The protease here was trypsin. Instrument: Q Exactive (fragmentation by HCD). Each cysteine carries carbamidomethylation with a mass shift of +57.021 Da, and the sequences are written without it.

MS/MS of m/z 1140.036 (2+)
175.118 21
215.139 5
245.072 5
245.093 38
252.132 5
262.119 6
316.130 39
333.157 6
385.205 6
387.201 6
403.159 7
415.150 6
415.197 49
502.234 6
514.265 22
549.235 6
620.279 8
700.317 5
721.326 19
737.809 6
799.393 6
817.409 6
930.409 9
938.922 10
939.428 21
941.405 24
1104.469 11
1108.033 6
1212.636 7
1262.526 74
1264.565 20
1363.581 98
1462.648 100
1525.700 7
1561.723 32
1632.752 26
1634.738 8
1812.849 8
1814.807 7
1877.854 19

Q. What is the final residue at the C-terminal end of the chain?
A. Arginine, written R.

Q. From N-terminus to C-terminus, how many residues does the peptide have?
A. Its length is 21 residues.

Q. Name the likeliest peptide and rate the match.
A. LTTSPM(+15.99)AVVTGTYGYTANMER (high)

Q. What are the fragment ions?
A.
- y13, 1462.648
- y12, 1363.581
- y11, 1262.526
- int(PM(+15.99)AV), 415.197
- int(PM(+15.99)A), 316.130
- int(PM(+15.99)), 245.093
- y14, 1561.723
- y15, 1632.752
- y8, 941.405
- int(PM(+15.99)AVV), 514.265
- y1, 175.118
- y17(2+) 13C, 939.428
- y6, 721.326
- y9, 1104.469
- y17(2+), 938.922
- y17-17(2+), 930.409
- y5, 620.279
- y17-64, 1812.849
- int(SPM(+15.99)A), 403.159
- b8, 817.409
- b4-18, 385.205
- b8-18, 799.393
- parent-64(2+), 1108.033
- y4, 549.235
- b2, 215.139
- b7-18, 700.317

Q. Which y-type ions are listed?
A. y1, y4, y5, y6, y8, y9, y11, y12, y13, y14, y15 and y17.

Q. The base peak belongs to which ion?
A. m/z 1462.648 = y13; the last 13 residues (VTGTYGYTANMER), charge 1+.

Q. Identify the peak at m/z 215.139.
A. m/z 215.139: b2, the first 2 residues (LT), charge 1+.